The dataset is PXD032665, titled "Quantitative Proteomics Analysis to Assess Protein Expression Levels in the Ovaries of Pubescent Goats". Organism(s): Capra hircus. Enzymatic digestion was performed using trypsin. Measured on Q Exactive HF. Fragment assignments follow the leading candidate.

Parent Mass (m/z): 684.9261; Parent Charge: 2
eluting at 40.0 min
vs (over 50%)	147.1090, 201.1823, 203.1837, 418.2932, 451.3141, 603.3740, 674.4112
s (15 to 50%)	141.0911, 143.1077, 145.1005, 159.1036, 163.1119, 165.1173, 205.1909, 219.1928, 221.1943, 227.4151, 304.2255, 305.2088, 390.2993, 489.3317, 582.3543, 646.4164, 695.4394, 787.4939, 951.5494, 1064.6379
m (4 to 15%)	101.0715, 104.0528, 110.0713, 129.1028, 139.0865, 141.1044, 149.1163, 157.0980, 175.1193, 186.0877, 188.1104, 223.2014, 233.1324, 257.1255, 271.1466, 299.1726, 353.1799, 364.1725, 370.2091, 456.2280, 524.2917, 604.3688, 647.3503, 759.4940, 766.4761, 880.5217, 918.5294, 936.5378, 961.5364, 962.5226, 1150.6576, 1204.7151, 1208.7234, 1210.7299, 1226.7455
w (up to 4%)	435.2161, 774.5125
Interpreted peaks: 104.05 -> M immonium, 257.13 -> internal ANA, 299.17 -> internal NAI, 305.21 -> whole tag, 370.21 -> internal ANAI, 390.30 -> a1, 418.29 -> b1, 451.31 -> y1, 489.33 -> b2, 582.35 -> y2, 603.37 -> b3, 646.42 -> a4, 674.41 -> b4, 695.44 -> y3, 759.49 -> a5, 766.48 -> y4, 787.49 -> b5, 880.52 -> y5, 918.53 -> b6, 951.55 -> y6
Peptide: [iTRAQ8plex]-IANAIMK[iTRAQ8plex] - almost certain, 99%
Chemical formula: C47[13C]14H109N15[15N]2O15S
Precursor error: -3.2 ppm
Matched intensity: 45%
Bonds covered: 6 of 6
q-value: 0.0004
Residues whose order the peaks leave open: none